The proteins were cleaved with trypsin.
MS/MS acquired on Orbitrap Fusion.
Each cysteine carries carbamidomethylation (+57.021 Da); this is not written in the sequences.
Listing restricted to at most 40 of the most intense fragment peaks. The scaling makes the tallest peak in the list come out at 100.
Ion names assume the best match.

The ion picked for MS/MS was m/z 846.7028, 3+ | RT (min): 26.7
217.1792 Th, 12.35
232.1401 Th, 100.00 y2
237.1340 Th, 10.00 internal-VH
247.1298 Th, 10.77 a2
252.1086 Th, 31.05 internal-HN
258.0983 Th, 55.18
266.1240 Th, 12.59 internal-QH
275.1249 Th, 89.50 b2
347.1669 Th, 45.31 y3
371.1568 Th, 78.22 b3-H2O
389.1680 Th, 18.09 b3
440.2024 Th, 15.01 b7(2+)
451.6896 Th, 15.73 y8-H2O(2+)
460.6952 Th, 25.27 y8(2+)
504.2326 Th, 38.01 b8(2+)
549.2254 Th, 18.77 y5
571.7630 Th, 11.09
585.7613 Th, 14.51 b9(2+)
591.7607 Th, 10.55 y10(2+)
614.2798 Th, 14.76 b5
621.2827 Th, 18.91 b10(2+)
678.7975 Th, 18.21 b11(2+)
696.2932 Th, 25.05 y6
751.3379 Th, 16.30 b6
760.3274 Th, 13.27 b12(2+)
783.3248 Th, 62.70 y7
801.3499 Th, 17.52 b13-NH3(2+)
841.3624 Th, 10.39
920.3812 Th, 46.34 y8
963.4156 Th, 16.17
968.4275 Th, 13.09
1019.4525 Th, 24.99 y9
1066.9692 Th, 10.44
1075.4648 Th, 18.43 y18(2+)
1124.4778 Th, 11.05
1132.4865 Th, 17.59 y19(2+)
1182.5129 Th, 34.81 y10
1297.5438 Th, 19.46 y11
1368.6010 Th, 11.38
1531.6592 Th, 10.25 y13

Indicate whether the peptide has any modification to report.
Yes, the peptide is modified: deamidation on N11.

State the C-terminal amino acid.
Arginine (R)

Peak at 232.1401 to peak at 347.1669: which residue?
A gap of 115.0268 fits aspartate (D), residue mass 115.0269.

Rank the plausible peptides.
HHNPQHQQYAN[+0.9840]YVHSFSDDGR
Conf.: 0.99

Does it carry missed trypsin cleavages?
No missed sites.

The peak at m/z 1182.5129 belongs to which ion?
The peak at m/z 1182.5129 is the ion y10, which here means the last 10 residues (YVHSFSDDGR), charge 1+.

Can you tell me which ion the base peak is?
Peak m/z 232.1401 -> y2: the last 2 residues (GR), charge 1+.